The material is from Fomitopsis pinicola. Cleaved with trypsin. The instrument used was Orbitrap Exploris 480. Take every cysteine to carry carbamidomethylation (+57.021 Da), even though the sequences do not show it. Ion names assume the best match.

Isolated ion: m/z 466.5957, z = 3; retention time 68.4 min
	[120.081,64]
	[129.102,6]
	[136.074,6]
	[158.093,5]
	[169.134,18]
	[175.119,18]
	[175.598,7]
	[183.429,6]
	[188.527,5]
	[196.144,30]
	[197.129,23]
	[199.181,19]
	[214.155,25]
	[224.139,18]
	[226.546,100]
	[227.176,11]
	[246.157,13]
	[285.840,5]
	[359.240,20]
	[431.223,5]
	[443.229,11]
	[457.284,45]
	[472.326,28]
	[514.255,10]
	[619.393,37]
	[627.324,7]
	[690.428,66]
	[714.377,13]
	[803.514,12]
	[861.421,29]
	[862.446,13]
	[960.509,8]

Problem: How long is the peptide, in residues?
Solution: It contains 12 residues.

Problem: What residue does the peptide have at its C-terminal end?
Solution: The residue is arginine (R).

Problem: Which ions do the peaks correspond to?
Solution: y1 = 175.119 | y4 = 514.255 | y6 = 714.377 | y7²⁺ = 431.223 | y8 = 960.509 | b2 = 227.176 | y1-NH3 = 158.093 | a2 = 199.181 | immonium F = 120.081

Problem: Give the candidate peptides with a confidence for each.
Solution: LLNPVFSIAHMR, probability 99%
Probably mixed in: QLAFLLAR/2 at m/z 466.29, with y2 = 246.157 | y3 = 359.240 | y4 = 472.326 | y5 = 619.393 | y6 = 690.428 | y7 = 803.514